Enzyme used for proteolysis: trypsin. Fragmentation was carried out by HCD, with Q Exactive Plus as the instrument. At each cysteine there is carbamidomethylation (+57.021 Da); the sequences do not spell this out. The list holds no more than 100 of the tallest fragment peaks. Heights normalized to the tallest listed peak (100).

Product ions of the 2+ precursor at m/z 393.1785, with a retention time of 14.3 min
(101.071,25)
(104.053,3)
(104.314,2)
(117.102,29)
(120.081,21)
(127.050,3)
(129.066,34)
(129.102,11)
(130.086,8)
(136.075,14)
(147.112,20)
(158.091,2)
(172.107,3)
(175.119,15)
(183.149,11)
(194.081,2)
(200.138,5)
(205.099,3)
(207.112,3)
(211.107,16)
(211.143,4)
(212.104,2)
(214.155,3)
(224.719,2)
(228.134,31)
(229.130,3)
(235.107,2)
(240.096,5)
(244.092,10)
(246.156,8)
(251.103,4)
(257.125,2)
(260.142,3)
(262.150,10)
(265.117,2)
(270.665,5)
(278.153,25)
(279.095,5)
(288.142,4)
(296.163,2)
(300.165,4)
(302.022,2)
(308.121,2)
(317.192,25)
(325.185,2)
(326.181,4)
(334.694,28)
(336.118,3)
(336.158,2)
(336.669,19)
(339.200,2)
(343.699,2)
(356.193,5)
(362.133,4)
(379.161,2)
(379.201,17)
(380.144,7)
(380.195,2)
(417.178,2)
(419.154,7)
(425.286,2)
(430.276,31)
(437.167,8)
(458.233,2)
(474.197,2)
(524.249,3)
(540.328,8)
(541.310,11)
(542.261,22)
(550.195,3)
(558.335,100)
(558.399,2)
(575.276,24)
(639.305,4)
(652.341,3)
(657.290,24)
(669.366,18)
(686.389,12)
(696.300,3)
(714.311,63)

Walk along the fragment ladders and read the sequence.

The precursor is at m/z 393.1785, its charge is 2+, and its neutral mass is 784.342 Da.

y-ion series, C-terminus onward, starting at 19.018 (water plus a proton):
y1 147.112: +128.094 = K
y2 278.153: +131.041 = M
y3 379.201: +101.048 = T
y4 542.261: +163.060 = Y
y5 657.290: +115.029 = D
y6 714.311: +57.021 = G
Delta (MH+ - last y): 71.04 = A

b ladder as read from the N-terminus, with a proton (1.007) as the base:
b? 129.066: +128.059 = a mass that would fit Q, or A + G
b? 244.092: +115.026 = D

Sequence matched: AGDYTMK (theoretical mass 784.343 Da).

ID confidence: 99%
Fragment matches: 101.071 is a2+, 104.053 is imm(M), 129.066 is b2+, 129.102 is y1-H2O+, 130.086 is y1-NH3+, 136.075 is imm(Y), 147.112 is y1+, 244.092 is b3+, 260.142 is y2-H2O+, 278.153 is y2+, 336.118 is int GDY, 362.133 is int DYT-H2O, 379.201 is y3+, 380.144 is int DYT, 437.167 is int GDYT, 524.249 is y4-H2O+, 542.261 is y4+, 657.290 is y5+, 696.300 is y6-H2O+, 714.311 is y6+
Apparently also in the isolation window: VQQIAAR, 2+, precursor 393.23. Ions: 175.119 is y1+, 228.134 is b2+, 246.156 is y2+, 317.192 is y3+, 356.193 is b3+, 430.276 is y4+, 558.335 is y5+, 686.389 is y6+